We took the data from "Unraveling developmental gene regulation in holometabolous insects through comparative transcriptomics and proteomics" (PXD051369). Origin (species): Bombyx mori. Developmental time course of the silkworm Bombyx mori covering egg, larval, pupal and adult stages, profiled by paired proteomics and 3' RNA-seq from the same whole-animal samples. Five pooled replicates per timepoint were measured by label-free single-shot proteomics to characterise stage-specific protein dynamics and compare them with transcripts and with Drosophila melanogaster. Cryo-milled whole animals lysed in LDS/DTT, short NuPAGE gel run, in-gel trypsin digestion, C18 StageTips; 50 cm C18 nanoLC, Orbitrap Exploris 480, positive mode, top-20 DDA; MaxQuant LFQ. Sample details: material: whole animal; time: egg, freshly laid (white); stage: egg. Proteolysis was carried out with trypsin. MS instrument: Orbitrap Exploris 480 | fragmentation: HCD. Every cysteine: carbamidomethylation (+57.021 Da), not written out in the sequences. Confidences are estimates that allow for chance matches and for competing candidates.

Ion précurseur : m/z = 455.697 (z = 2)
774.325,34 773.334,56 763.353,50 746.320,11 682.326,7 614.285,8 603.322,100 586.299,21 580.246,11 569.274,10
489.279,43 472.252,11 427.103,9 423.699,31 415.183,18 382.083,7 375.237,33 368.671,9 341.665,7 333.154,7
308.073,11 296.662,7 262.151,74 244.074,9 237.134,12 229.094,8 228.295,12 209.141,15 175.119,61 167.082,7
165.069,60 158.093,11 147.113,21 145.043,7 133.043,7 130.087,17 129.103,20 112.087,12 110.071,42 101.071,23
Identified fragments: 112.087: R-NH3 immonium, 133.043: C(cam) immonium, 158.093: y1-NH3+, 175.119: y1+, 229.094: int(NN), 244.074: b2-CH4SO+, 262.151: y2+, 308.073: b2+, 375.237: y3+, 423.699: precursor-CH4SO++, 472.252: y4-NH3+, 489.279: y4+, 586.299: y5-NH3+, 603.322: y5+, 746.320: y6-NH3+, 763.353: y6+
Putative peptide: M(ox)CNNLSR
Assignment confidence: 0.99
Alternatives: nothing close
PTMs: oxidation on M1
Theoretical neutral mass: 909.3797 Da
Matched intensity: 54%
Bond coverage: 6 of 6
Stretches of unproven order: none